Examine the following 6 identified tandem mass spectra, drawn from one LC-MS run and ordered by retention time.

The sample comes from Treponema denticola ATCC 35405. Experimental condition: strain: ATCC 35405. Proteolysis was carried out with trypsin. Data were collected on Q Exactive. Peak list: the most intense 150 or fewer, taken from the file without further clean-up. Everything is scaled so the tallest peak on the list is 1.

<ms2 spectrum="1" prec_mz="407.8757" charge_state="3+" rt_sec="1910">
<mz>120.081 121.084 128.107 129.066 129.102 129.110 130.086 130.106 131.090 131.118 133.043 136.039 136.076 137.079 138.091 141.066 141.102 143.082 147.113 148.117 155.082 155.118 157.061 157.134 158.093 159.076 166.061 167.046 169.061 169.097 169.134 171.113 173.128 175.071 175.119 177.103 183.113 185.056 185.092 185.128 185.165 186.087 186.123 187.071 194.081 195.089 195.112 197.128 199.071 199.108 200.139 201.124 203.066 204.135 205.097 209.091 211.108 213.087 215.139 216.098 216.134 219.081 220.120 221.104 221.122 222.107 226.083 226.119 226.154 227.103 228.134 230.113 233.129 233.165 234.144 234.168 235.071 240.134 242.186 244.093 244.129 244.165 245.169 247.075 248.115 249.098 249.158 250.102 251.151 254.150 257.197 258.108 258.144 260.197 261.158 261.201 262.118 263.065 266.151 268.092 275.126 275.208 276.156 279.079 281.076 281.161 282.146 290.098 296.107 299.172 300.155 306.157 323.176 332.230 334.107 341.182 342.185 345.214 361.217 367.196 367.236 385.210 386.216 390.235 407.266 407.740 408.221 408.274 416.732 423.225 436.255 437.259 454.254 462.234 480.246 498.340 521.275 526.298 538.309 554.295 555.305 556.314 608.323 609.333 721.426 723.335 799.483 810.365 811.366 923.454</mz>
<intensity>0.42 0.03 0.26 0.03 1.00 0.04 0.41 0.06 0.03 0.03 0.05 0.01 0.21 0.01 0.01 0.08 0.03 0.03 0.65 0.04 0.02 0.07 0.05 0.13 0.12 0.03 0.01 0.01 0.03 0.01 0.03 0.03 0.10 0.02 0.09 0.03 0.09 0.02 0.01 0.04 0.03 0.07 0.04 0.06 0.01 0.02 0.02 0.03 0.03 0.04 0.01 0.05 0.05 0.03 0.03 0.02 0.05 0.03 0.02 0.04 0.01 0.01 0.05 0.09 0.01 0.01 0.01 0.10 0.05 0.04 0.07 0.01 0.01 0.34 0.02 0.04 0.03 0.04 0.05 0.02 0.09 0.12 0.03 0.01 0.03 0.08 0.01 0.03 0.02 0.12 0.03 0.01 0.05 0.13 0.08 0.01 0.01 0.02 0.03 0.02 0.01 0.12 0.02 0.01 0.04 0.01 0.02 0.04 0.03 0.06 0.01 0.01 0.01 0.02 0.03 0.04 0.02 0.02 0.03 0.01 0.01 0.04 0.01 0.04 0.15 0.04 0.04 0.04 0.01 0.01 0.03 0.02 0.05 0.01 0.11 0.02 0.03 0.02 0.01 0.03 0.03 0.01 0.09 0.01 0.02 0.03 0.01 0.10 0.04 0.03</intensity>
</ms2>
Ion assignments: [(147.113, "y1 +K"), (275.208, "y2 +K"), (390.235, "y3 +D"), (521.275, "y4 +M"), (723.335, "y6 +DS"), (810.365, "y7 +S"), (923.454, "y8 +L"), (228.134, "b2 +LN"), (299.172, "b3 +A"), (129.102, "y1-H2O"), (130.086, "y1-NH3"), (257.197, "y2-H2O"), (211.108, "b2-NH3"), (281.161, "b3-H2O"), (282.146, "b3-NH3"), (200.139, "a2"), (290.098, "int. SDS"), (334.107, "int. DSM"), (130.106, "y1-H2O M+1"), (131.090, "y1-NH3 M+1"), (148.117, "y1 M+1"), (811.366, "y7 M+1")]
Call: LNALSDSMDKK
How sure: 99%
Calculated monoisotopic mass: 1220.6071 Da
Precursor error: -1.5 ppm
Bonds covered: 8 of 10
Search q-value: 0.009

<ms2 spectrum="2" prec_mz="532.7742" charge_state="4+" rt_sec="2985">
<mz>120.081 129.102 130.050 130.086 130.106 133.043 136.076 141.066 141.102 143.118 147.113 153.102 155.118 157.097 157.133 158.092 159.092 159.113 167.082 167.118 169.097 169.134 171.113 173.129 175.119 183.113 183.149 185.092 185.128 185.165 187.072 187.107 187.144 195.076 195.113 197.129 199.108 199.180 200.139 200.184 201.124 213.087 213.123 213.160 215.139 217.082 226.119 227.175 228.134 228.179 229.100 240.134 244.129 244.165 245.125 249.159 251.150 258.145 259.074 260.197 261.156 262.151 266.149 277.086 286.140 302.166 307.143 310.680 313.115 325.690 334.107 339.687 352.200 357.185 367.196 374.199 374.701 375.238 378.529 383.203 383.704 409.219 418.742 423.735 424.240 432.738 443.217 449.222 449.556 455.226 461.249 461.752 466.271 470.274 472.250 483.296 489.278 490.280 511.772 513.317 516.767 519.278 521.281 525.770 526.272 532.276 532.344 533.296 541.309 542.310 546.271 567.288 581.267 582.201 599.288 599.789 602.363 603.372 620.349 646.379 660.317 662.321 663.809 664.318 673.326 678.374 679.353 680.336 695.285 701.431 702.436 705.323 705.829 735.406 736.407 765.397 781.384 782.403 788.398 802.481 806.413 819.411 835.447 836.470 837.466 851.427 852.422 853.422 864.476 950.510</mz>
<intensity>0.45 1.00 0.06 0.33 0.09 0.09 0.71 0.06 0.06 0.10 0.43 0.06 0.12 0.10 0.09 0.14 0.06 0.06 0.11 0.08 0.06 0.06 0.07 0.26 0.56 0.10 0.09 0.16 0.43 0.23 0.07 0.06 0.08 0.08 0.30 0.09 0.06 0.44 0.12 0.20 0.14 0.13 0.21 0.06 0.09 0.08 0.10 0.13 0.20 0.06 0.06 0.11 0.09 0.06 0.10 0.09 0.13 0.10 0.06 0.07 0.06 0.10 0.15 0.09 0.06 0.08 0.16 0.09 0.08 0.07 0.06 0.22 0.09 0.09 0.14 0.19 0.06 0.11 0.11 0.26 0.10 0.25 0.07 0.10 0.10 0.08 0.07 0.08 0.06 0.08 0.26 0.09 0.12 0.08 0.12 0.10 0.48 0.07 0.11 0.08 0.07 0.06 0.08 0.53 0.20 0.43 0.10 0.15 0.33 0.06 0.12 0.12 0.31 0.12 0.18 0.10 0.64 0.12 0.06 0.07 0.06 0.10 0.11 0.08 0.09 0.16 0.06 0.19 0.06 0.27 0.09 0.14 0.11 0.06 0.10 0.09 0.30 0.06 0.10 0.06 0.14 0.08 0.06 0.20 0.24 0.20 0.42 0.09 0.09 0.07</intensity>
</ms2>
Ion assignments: [(175.119, "y1 +R"), (262.151, "y2 +S"), (375.238, "y3 +L"), (489.278, "y4 +N"), (602.363, "y5 +I"), (701.431, "y6 +V"), (802.481, "y7 +T"), (357.185, "b3 +RAE"), (470.274, "b4 +I"), (541.309, "b5 +A"), (678.374, "b6 +H"), (339.687, "b6++"), (765.397, "b7 +S"), (383.203, "b7++"), (864.476, "b8 +V"), (432.738, "b8++"), (461.249, "b9++ +G"), (525.770, "b10++ +E"), (599.288, "b11++ +M(+15.99)"), (663.809, "b12++ +E"), (158.092, "y1-NH3"), (245.125, "y2-NH3"), (472.250, "y4-NH3"), (374.199, "b7-H2O++"), (423.735, "b8-H2O++"), (516.767, "b10-H2O++"), (705.323, "b13-H2O++"), (513.317, "a5"), (836.470, "a8"), (226.119, "int. SVG-H2O"), (244.129, "int. SVG"), (286.140, "int. VGE"), (334.107, "int. GEM(+15.99)"), (409.219, "int. IAHS"), (374.701, "b7-H2O++ M+1"), (383.704, "b7++ M+1"), (424.240, "b8-H2O++ M+1"), (461.752, "b9++ M+1"), (490.280, "y4 M+1"), (526.272, "b10++ M+1"), (542.310, "b5 M+1"), (599.789, "b11++ M+1"), (603.372, "y5 M+1"), (702.436, "y6 M+1"), (705.829, "b13-H2O++ M+1")]
Call: RAEIAHSVGEM(+15.99)ETVINLSR
How sure: 99%
Calculated monoisotopic mass: 2127.0743 Da
Precursor error: -3.1 ppm
Bonds covered: 16 of 18
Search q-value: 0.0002

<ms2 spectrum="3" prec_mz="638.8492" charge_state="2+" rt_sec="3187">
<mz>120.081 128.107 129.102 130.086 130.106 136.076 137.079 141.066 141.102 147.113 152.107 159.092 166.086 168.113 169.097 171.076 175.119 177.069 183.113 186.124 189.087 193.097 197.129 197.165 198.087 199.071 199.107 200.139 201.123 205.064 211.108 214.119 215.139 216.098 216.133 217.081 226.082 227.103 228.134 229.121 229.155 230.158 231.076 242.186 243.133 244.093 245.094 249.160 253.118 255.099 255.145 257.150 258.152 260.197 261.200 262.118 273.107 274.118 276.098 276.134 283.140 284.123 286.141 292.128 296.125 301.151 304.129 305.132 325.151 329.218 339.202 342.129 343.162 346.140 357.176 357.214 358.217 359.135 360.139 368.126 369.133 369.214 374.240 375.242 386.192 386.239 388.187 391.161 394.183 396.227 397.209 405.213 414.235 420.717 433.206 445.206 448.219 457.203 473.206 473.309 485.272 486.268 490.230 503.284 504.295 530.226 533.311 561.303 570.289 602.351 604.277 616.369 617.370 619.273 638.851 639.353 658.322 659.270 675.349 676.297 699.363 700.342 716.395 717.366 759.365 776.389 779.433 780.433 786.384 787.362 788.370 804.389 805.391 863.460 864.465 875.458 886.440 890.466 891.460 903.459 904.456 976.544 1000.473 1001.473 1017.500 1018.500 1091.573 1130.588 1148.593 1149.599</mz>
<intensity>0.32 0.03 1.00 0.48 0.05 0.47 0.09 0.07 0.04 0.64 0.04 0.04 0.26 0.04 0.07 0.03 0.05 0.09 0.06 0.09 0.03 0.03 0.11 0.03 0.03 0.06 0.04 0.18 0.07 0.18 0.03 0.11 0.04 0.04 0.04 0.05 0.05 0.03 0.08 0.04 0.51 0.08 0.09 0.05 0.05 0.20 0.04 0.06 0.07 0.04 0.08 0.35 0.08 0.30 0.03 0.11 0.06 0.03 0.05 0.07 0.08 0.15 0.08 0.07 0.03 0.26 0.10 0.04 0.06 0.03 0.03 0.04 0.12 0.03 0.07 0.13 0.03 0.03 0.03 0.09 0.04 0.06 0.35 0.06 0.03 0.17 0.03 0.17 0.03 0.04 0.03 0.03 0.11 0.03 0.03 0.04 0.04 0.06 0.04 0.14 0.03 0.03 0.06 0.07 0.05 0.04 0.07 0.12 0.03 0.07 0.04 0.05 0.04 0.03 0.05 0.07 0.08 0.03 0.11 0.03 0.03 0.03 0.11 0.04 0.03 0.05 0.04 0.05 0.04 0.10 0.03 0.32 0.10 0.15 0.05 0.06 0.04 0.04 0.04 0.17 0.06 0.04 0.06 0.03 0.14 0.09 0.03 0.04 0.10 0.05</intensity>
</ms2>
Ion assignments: [(147.113, "y1 +K"), (260.197, "y2 +I"), (374.240, "y3 +N"), (473.309, "y4 +V"), (602.351, "y5 +E"), (716.395, "y6 +N"), (863.460, "y7 +F"), (976.544, "y8 +I"), (1091.573, "y9 +D"), (1148.593, "y10 +G"), (186.124, "b2 +KG"), (301.151, "b3 +D"), (414.235, "b4 +I"), (561.303, "b5 +F"), (675.349, "b6 +N"), (804.389, "b7 +E"), (903.459, "b8 +V"), (1017.500, "b9 +N"), (1130.588, "b10 +I"), (129.102, "y1-H2O"), (130.086, "y1-NH3"), (242.186, "y2-H2O"), (357.214, "y3-NH3"), (699.363, "y6-NH3"), (168.113, "b2-H2O"), (169.097, "b2-NH3"), (283.140, "b3-H2O"), (284.123, "b3-NH3"), (396.227, "b4-H2O"), (397.209, "b4-NH3"), (658.322, "b6-NH3"), (786.384, "b7-H2O"), (787.362, "b7-NH3"), (394.183, "b7-NH3++"), (1000.473, "b9-NH3"), (386.239, "a4"), (533.311, "a5"), (776.389, "a7"), (875.458, "a8"), (638.851, "prec++"), (200.139, "int. NI-CO"), (214.119, "int. VN"), (216.098, "int. NE-CO"), (226.082, "int. NE-H2O"), (228.134, "int. NI"), (244.093, "int. NE"), (262.118, "int. FN"), (286.141, "int. GDI"), (325.151, "int. NEV-H2O"), (343.162, "int. NEV"), (391.161, "int. FNE"), (433.206, "int. GDIF"), (457.203, "int. NEVN"), (490.230, "int. DIFN"), (120.081, "imm(F)"), (130.106, "y1-H2O M+1"), (245.094, "int. NE M+1"), (261.200, "y2 M+1"), (358.217, "y3-NH3 M+1"), (375.242, "y3 M+1"), (639.353, "prec++ M+1"), (788.370, "b7-NH3 M+1"), (805.391, "b7 M+1"), (864.465, "y7 M+1"), (904.456, "b8 M+1"), (1001.473, "b9-NH3 M+1"), (1018.500, "b9 M+1"), (1149.599, "y10 M+1")]
Call: KGDIFNEVNIK
How sure: 99%
Calculated monoisotopic mass: 1275.6823 Da
Precursor error: +1.2 ppm
Bonds covered: 10 of 10
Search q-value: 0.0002

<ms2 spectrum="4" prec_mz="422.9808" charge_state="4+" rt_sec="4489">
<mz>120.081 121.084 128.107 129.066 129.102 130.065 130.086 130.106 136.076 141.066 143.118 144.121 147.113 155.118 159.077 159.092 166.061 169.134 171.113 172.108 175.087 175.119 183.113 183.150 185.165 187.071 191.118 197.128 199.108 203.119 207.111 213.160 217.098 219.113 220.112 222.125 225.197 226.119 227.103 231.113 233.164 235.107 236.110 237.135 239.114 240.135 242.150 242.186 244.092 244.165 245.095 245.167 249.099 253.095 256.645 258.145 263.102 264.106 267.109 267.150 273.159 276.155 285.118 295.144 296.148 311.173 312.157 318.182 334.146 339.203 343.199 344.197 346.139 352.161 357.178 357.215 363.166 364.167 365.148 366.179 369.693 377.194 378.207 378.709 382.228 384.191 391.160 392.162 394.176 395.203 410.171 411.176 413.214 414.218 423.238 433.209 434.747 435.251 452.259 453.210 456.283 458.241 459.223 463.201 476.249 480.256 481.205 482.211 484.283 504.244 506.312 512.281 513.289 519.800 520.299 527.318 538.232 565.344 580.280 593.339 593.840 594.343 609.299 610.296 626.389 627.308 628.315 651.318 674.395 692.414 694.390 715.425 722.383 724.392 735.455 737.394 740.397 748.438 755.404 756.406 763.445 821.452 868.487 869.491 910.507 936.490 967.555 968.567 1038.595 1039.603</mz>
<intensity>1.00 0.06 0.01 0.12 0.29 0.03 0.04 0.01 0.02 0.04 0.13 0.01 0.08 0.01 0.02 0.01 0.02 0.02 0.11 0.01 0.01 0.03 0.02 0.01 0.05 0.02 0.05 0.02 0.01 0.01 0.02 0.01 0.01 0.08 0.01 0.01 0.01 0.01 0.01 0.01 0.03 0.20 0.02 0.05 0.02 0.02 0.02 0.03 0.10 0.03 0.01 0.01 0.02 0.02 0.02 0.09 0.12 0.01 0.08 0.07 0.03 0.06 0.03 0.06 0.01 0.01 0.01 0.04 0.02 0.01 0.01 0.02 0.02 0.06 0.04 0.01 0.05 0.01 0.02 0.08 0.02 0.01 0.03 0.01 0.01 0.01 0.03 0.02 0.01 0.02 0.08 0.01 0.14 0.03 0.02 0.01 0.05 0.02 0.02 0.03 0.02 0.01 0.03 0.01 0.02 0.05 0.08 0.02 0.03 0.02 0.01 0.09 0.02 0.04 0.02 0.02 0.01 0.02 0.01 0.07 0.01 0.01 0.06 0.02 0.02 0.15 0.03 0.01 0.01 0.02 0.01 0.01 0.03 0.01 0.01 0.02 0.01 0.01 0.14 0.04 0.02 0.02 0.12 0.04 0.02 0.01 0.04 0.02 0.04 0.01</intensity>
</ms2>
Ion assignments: [(147.113, "y1 +K"), (276.155, "y2 +E"), (413.214, "y3 +H"), (207.111, "y3++"), (512.281, "y4 +V"), (256.645, "y4++"), (627.308, "y5 +D"), (755.404, "y6 +K"), (378.207, "y6++"), (868.487, "y7 +L"), (434.747, "y7++"), (967.555, "y8 +V"), (484.283, "y8++"), (1038.595, "y9 +A"), (519.800, "y9++"), (593.339, "y10++ +F"), (171.113, "b2 +IG"), (242.150, "b3 +A"), (357.178, "b4 +D"), (504.244, "b5 +F"), (651.318, "b6 +F"), (129.102, "y1-H2O"), (130.086, "y1-NH3"), (258.145, "y2-H2O"), (395.203, "y3-H2O"), (609.299, "y5-H2O"), (737.394, "y6-H2O"), (369.693, "y6-NH3++"), (143.118, "a2"), (476.249, "a5"), (129.066, "int. GA"), (159.077, "int. AD-CO"), (185.165, "int. VL-CO"), (187.071, "int. AD"), (191.118, "int. FA-CO"), (213.160, "int. VL"), (219.113, "int. FA"), (235.107, "int. DF-CO"), (237.135, "int. VH"), (239.114, "int. HE-CO"), (242.186, "int. LK"), (244.092, "int. GAD"), (249.099, "int. HE-H2O"), (263.102, "int. DF"), (267.109, "int. HE"), (267.150, "int. FF-CO"), (295.144, "int. FF"), (318.182, "int. FAV"), (343.199, "int. KDV"), (352.161, "int. DVH"), (357.215, "int. LKD"), (366.179, "int. FFA"), (391.160, "int. GADF"), (410.171, "int. DFF"), (456.283, "int. VLKD"), (480.256, "int. KDVH"), (481.205, "int. ADFF"), (120.081, "imm(F)"), (121.084, "imm(F) M+1"), (130.106, "y1-H2O M+1"), (144.121, "a2 M+1"), (236.110, "int. DF-CO M+1"), (245.095, "int. GAD M+1"), (264.106, "int. DF M+1"), (296.148, "int. FF M+1"), (378.709, "y6++ M+1"), (411.176, "int. DFF M+1"), (414.218, "y3 M+1"), (435.251, "y7++ M+1"), (482.211, "int. ADFF M+1"), (513.289, "y4 M+1"), (520.299, "y9++ M+1"), (593.840, "y10++ M+1"), (594.343, "y10++ M+2"), (628.315, "y5 M+1"), (756.406, "y6 M+1"), (869.491, "y7 M+1"), (968.567, "y8 M+1"), (1039.603, "y9 M+1")]
Call: IGADFFAVLKDVHEK
How sure: 99%
Calculated monoisotopic mass: 1687.8934 Da
Precursor error: +0.4 ppm
Bonds covered: 13 of 14
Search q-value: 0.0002

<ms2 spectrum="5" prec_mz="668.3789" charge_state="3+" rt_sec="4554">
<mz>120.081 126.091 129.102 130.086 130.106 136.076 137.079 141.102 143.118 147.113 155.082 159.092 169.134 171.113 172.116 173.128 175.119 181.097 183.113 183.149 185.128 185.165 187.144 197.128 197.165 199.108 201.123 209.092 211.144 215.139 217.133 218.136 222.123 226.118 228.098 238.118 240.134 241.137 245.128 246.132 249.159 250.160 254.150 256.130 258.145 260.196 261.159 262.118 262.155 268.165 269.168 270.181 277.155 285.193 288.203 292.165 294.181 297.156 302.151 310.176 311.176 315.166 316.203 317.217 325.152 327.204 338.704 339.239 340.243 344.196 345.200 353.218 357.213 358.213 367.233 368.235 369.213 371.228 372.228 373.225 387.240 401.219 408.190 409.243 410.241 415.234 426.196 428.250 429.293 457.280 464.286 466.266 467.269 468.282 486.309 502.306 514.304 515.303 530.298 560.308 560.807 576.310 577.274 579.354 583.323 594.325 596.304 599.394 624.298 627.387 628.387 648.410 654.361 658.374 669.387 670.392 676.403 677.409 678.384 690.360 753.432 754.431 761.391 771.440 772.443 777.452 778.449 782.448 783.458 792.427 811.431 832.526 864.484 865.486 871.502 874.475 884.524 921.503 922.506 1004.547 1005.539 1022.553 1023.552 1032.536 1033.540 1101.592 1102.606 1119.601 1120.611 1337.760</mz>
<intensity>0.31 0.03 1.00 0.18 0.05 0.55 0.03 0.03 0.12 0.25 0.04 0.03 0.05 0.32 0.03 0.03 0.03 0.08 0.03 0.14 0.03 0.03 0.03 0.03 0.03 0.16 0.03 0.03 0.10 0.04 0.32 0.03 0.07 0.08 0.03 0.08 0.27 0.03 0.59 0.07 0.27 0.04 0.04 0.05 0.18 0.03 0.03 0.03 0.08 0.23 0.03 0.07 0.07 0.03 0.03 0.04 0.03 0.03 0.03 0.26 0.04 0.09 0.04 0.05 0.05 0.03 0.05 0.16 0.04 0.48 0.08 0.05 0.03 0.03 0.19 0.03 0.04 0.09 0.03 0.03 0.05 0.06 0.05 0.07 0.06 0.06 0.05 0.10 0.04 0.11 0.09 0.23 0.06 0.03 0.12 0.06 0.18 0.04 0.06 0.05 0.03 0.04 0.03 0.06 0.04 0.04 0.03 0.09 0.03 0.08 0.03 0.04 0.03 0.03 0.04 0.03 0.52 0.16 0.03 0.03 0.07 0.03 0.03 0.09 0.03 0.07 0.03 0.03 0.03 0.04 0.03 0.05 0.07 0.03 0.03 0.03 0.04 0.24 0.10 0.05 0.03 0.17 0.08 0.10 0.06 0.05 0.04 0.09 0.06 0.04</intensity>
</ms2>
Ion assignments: [(147.113, "y1 +K"), (310.176, "y2 +Y"), (409.243, "y3 +V"), (466.266, "y4 +G"), (579.354, "y5 +L"), (676.403, "y6 +P"), (338.704, "y6++"), (777.452, "y7 +T"), (864.484, "y8 +S"), (921.503, "y9 +G"), (1022.553, "y10 +T"), (1119.601, "y11 +P"), (560.308, "y11++"), (258.145, "b2 +EK"), (771.440, "b7"), (884.524, "b8 +L"), (129.102, "y1-H2O"), (130.086, "y1-NH3"), (1004.547, "y10-H2O"), (1101.592, "y11-H2O"), (240.134, "b2-H2O"), (583.323, "b5-H2O"), (292.165, "b5-H2O++"), (753.432, "b7-H2O"), (327.204, "a3"), (238.118, "int. PTG-H2O"), (256.130, "int. PTG"), (268.165, "int. GLP"), (270.181, "int. VLG"), (344.196, "int. PFV"), (367.233, "int. PLGV"), (369.213, "int. GLPT"), (373.225, "int. KPF"), (457.280, "int. PFVL"), (514.304, "int. PFVLG"), (530.298, "int. PLGVY"), (627.387, "int. PFVLGL"), (120.081, "imm(F)"), (136.076, "imm(Y)"), (130.106, "y1-H2O M+1"), (137.079, "imm(Y) M+1"), (241.137, "b2-H2O M+1"), (269.168, "int. GLP M+1"), (311.176, "y2 M+1"), (345.200, "int. PFV M+1"), (368.235, "int. PLGV M+1"), (467.269, "y4 M+1"), (515.303, "int. PFVLG M+1"), (560.807, "y11++ M+1"), (628.387, "int. PFVLGL M+1"), (677.409, "y6 M+1"), (754.431, "b7-H2O M+1"), (772.443, "b7 M+1"), (778.449, "y7 M+1"), (865.486, "y8 M+1"), (922.506, "y9 M+1"), (1023.552, "y10 M+1"), (1120.611, "y11 M+1")]
Call: EKPFVLGLPTGSTPLGVYK
How sure: 99%
Calculated monoisotopic mass: 2002.1139 Da
Precursor error: +0.5 ppm
Bonds covered: 13 of 18
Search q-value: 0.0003

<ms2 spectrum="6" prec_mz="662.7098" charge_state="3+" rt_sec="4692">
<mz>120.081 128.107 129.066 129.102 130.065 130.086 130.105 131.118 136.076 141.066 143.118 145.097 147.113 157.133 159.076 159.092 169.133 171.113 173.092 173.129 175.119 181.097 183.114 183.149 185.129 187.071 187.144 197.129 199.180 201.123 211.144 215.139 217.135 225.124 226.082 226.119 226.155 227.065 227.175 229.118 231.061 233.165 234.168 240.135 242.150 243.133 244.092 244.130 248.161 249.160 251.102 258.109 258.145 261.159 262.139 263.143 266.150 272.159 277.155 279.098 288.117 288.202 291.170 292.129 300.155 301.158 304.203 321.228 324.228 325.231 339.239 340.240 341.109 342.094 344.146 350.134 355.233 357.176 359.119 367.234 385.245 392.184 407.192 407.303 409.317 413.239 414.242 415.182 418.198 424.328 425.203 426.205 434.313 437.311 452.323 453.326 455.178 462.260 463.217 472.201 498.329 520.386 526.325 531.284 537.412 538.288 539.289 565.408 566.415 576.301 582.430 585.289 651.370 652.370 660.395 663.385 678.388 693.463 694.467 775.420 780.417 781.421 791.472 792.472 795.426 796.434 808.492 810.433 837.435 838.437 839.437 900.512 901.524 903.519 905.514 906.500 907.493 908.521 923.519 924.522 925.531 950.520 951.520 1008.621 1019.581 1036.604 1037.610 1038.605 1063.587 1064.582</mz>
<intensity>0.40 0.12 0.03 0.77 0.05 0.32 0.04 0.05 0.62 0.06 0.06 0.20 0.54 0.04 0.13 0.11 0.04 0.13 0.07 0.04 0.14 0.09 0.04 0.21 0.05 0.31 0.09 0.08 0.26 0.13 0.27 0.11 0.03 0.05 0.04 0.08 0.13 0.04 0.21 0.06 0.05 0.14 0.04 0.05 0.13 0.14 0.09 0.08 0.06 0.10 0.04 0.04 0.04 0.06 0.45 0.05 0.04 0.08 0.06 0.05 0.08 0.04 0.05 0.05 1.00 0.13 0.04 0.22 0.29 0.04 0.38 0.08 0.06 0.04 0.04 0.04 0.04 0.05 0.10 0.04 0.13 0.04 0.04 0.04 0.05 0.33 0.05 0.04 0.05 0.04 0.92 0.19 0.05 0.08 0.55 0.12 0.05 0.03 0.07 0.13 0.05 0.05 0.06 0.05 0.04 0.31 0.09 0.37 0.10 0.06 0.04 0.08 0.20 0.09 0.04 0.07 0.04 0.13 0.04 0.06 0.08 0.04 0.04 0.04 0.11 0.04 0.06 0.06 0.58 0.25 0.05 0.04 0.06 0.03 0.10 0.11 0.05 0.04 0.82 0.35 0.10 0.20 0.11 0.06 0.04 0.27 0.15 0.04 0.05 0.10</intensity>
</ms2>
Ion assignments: [(147.113, "y1 +K"), (262.139, "y2 +D"), (425.203, "y3 +Y"), (538.288, "y4 +I"), (651.370, "y5 +L"), (780.417, "y6 +E"), (837.435, "y7 +G"), (950.520, "y8 +L"), (226.155, "b2 +KP"), (339.239, "b3 +I"), (452.323, "b4 +I"), (565.408, "b5 +L"), (693.463, "b6 +Q"), (808.492, "b7 +D"), (923.519, "b8 +D"), (462.260, "b8++"), (1036.604, "b9 +I"), (129.102, "y1-H2O"), (130.086, "y1-NH3"), (244.130, "y2-H2O"), (407.192, "y3-H2O"), (321.228, "b3-H2O"), (434.313, "b4-H2O"), (791.472, "b7-NH3"), (905.514, "b8-H2O"), (906.500, "b8-NH3"), (1019.581, "b9-NH3"), (424.328, "a4"), (537.412, "a5"), (143.118, "int. LG-CO"), (159.076, "int. GE-CO"), (171.113, "int. LG"), (183.149, "int. PI-CO"), (187.071, "int. GE"), (199.180, "int. II-CO"), (201.123, "int. DI-CO"), (211.144, "int. PI"), (215.139, "int. EL-CO"), (225.124, "int. EL-H2O"), (227.175, "int. II"), (229.118, "int. DI"), (231.061, "int. DD"), (242.150, "int. LQ"), (243.133, "int. EL"), (244.092, "int. QD"), (249.160, "int. IY-CO"), (251.102, "int. YD-CO"), (277.155, "int. IY"), (279.098, "int. YD"), (300.155, "int. LGE"), (324.228, "int. PII"), (344.146, "int. DDI"), (355.233, "int. ILQ"), (357.176, "int. LQD"), (359.119, "int. QDD"), (392.184, "int. IYD"), (413.239, "int. ILGE"), (437.311, "int. PIIL"), (472.201, "int. LQDD"), (136.076, "imm(Y)"), (130.105, "y1-H2O M+1"), (263.143, "y2 M+1"), (301.158, "int. LGE M+1"), (325.231, "int. PII M+1"), (340.240, "b3 M+1"), (414.242, "int. ILGE M+1"), (426.205, "y3 M+1"), (453.326, "b4 M+1"), (539.289, "y4 M+1"), (566.415, "b5 M+1"), (652.370, "y5 M+1"), (694.467, "b6 M+1"), (781.421, "y6 M+1"), (838.437, "y7 M+1"), (839.437, "y7 M+2"), (924.522, "b8 M+1"), (925.531, "b8 M+2"), (951.520, "y8 M+1"), (1037.610, "b9 M+1"), (1038.605, "b9 M+2")]
Call: KPIILQDDILGELIYDK
How sure: 99%
Calculated monoisotopic mass: 1985.1085 Da
Precursor error: -0.5 ppm
Bonds covered: 15 of 16
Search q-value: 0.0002